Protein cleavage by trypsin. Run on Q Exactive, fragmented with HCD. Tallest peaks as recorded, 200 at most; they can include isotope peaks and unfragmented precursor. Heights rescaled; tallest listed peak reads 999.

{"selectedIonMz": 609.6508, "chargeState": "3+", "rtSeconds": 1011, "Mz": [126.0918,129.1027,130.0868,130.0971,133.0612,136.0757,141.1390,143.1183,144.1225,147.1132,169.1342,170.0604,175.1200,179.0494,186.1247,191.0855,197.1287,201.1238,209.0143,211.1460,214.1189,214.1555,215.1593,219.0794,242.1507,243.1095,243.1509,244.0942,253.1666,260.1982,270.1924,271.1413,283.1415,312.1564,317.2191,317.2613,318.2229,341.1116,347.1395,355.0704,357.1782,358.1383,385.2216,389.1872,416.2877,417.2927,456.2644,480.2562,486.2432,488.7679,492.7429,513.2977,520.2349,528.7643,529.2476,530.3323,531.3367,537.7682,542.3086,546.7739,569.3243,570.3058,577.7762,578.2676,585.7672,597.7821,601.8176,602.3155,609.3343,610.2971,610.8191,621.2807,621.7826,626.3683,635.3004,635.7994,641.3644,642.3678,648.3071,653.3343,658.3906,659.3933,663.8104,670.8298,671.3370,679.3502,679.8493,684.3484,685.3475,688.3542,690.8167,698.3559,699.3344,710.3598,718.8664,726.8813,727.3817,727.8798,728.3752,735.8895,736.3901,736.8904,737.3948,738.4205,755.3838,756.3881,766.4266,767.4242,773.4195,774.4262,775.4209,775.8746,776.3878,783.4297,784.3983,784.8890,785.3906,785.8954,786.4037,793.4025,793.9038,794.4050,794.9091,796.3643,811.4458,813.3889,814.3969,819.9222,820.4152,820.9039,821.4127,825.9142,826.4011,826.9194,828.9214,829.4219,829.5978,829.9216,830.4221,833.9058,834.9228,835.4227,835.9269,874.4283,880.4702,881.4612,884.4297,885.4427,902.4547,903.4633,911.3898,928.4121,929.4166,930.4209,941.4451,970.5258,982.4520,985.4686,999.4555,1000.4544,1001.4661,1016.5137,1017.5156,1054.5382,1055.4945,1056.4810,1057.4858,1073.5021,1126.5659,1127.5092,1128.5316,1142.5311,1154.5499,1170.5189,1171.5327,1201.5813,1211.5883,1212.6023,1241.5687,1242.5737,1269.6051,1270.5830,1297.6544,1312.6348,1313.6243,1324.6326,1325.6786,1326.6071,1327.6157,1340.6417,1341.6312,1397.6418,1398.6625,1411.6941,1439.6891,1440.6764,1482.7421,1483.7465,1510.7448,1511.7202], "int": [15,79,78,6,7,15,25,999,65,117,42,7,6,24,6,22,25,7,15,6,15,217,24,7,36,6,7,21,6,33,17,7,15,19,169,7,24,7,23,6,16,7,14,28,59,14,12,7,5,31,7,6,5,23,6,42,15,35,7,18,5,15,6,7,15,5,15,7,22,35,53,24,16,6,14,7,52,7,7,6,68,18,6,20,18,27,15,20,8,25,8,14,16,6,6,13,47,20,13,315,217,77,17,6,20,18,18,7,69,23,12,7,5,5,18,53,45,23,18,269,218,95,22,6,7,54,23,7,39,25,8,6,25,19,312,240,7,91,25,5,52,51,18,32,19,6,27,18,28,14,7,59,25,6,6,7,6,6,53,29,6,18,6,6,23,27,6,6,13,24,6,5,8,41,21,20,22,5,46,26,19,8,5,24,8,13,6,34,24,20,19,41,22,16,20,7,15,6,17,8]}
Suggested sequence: [+57.0215]-LADLRGQNEDQNVGIK, probability 0.85
Mods: carbamidomethylation on the N-terminus
Molecular formula: C75H127N25O28
Backbone bonds with an ion: 14 of 15
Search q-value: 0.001
Neutral mass: 1825.931 Da
Annotated peaks: {"129.1027": "y1-H2O", "130.0868": "y1-NH3", "143.1183": "a1", "144.1225": "a1 13C", "147.1132": "y1", "186.1247": "int(NV-CO)", "214.1189": "int(NV)", "214.1555": "a2", "215.1593": "a2 13C", "242.1507": "b2", "243.1095": "int(QN)", "244.0942": "int(NE)", "260.1982": "y2", "270.1924": "int(LR)", "271.1413": "int(NVG)", "317.2191": "y3", "318.2229": "y3 13C", "357.1782": "b3", "358.1383": "int(DQN)", "385.2216": "int(DLR)", "416.2877": "y4", "417.2927": "y4 13C", "530.3323": "y5", "531.3367": "y5 13C", "626.3683": "b5", "641.3644": "y6-NH3", "642.3678": "y6-NH3 13C", "658.3906": "y6", "659.3933": "y6 13C", "670.8298": "y12-NH3(2+)", "671.3370": "y12-NH3(2+) 13C", "679.3502": "y12(2+)", "679.8493": "y12(2+) 13C", "726.8813": "y13-H2O(2+)", "727.3817": "y13-NH3(2+)", "727.8798": "y13-NH3(2+) 13C", "728.3752": "y13-NH3(2+) 13C2", "735.8895": "y13(2+)", "736.3901": "y13(2+) 13C", "736.8904": "y13(2+) 13C2", "737.3948": "y13(2+) 13C3", "773.4195": "y7", "774.4262": "y7 13C", "784.3983": "y14-H2O(2+)", "784.8890": "y14-NH3(2+)", "785.3906": "y14-NH3(2+) 13C", "785.8954": "y14-NH3(2+) 13C2", "786.4037": "y14-NH3(2+) 13C3", "793.4025": "y14(2+)", "793.9038": "y14(2+) 13C", "794.4050": "y14(2+) 13C2", "794.9091": "y14(2+) 13C3", "811.4458": "b7", "819.9222": "y15-H2O(2+)", "820.4152": "y15-NH3(2+)", "828.9214": "y15(2+)", "829.4219": "y15(2+) 13C", "829.9216": "y15(2+) 13C2", "830.4221": "y15(2+) 13C3", "902.4547": "y8", "903.4633": "y8 13C", "1016.5137": "y9", "1017.5156": "y9 13C", "1054.5382": "b9", "1201.5813": "y11"}